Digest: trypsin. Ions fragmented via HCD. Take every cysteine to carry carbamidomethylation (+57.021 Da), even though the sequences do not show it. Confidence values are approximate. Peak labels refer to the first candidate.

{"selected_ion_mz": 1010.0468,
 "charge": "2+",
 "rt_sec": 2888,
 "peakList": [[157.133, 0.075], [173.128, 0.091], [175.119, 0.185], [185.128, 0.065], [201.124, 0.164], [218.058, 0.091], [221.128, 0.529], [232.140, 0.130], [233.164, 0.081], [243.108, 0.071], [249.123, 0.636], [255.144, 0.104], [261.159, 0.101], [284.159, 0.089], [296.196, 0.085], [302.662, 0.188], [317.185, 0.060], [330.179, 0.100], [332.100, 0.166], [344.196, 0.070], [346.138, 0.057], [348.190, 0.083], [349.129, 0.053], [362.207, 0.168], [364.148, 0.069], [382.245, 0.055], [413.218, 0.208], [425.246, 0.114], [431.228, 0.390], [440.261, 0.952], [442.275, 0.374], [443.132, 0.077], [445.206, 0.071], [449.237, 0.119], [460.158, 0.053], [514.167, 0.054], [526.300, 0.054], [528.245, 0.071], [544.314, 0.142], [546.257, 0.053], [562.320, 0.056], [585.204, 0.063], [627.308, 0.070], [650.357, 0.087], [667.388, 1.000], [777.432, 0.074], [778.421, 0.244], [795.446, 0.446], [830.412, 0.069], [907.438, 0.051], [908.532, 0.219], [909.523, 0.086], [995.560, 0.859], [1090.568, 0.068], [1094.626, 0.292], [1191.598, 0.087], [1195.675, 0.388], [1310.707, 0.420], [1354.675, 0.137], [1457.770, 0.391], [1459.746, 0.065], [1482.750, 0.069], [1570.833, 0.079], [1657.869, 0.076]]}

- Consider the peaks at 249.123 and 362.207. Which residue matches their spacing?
  The gap amounts to 113.084; the matching residue is leucine or isoleucine (L/I) at residue mass 113.084.

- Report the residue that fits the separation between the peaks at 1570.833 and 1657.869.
  They sit 87.036 apart, and that matches serine (S) (residue mass 87.032).

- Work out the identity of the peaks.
  173.13 internal LS-CO, 175.12 y1, 201.12 internal LS, 221.13 a2, 232.14 y2, 233.16 internal FL-CO, 249.12 b2, 261.16 internal FL, 330.18 internal FLS-H2O, 344.20 b3-H2O, 346.14 internal FDT-H2O, 348.19 internal FLS, 362.21 b3, 364.15 internal FDT, 425.25 y4-NH3, 431.23 b4-H2O, 442.28 y4, 449.24 b4, 544.31 b5-H2O, 562.32 b5, 650.36 y6-NH3, 667.39 y6, 778.42 y7-NH3, 795.45 y7, 908.53 y8, 995.56 y9, 1094.63 y10, 1195.68 y11, 1310.71 y12, 1457.77 y13, 1570.83 y14, 1657.87 y15

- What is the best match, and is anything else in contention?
  TFLSLFDTVSIQPQPLGR
Match probability: 99%

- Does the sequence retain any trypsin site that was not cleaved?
  No missed sites.

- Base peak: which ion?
  Ion: y6. m/z: 667.388. Corresponds to the last 6 residues (PQPLGR), charge 1+.